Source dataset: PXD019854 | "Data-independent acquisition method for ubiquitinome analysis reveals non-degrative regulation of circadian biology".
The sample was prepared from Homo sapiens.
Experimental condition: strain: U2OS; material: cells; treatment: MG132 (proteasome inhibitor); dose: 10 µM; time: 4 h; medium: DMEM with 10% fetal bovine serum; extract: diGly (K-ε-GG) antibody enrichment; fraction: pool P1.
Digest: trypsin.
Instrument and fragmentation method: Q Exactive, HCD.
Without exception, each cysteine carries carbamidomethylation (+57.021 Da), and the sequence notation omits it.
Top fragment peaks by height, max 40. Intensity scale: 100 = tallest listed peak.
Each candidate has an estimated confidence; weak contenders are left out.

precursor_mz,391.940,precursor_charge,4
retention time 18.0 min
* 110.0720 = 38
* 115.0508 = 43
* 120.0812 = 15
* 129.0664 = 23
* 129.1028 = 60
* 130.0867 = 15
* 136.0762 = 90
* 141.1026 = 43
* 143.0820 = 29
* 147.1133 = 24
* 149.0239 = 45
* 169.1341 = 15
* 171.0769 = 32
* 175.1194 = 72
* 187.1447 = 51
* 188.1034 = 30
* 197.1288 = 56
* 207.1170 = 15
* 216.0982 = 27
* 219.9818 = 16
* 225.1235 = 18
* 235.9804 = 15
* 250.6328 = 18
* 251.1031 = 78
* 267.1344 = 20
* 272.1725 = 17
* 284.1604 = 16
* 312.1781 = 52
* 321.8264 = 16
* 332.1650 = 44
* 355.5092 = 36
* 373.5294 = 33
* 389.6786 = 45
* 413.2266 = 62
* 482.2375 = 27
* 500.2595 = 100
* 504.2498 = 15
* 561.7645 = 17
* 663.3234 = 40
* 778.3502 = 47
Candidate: NTIDTK[GG]DYSTHR (99%)
Modified residues: a diglycine remnant of ubiquitin on K6
Chemical formula: C64H101N21O25
Calculated monoisotopic mass: 1563.7277 Da
Share of listed intensity explained: 52%
Backbone bonds with an ion: 7 of 11
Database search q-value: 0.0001
Protein match: HAUS augmin-like complex subunit 3 (HAUS3, Q68CZ6)
Location: 439-450
Organism: Homo sapiens
Observed mass: 1563.731 Da
Identified fragments: {"y1": 175.12, "y2": 312.18, "y3": 413.23, "y3^2+": 207.12, "y4": 500.26, "y4^2+": 250.63, "y5": 663.32, "y5^2+": 332.17, "y6": 778.35, "y6^2+": 389.68, "b2": 216.10, "a2": 188.10, "int. YS": 251.10, "immonium H": 110.07, "immonium Y": 136.08}